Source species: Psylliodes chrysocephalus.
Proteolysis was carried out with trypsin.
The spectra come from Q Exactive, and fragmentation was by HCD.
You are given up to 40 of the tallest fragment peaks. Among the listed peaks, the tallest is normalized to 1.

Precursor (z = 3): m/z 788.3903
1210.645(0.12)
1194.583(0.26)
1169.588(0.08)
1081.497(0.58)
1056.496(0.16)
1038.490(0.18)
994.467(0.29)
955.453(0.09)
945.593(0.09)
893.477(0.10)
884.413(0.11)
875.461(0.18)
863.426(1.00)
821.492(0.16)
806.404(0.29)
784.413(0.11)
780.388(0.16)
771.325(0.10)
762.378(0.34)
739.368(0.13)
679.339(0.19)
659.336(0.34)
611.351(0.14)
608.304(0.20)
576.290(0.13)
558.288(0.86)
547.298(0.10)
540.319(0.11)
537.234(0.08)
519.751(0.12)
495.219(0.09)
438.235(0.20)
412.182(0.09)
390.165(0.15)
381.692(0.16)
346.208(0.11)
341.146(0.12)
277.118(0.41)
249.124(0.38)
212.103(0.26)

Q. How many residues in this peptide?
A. A total of 22 residues.

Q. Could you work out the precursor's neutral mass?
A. Multiplying (m/z − 1.00728) by 3 gives a neutral mass of 2362.149 Da.

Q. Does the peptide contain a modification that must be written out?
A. No, there is none to report.

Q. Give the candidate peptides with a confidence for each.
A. {"FEPNPDALATIISMGFTPDQAK": "very high"}

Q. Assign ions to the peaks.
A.
212.103 → int PN
249.124 → a2+
277.118 → b2+
341.146 → int EPN
346.208 → y3+
412.182 → int PDQA
495.219 → int PNPDA
558.288 → y5+
608.304 → int PNPDAL
659.336 → y6+
739.368 → y21+++
771.325 → b7+
806.404 → y7+
863.426 → y8+
884.413 → b8+
955.453 → b9+
994.467 → y9+
1038.490 → b10-H2O+
1056.496 → b10+
1081.497 → y10+
1169.588 → b11+
1194.583 → y11+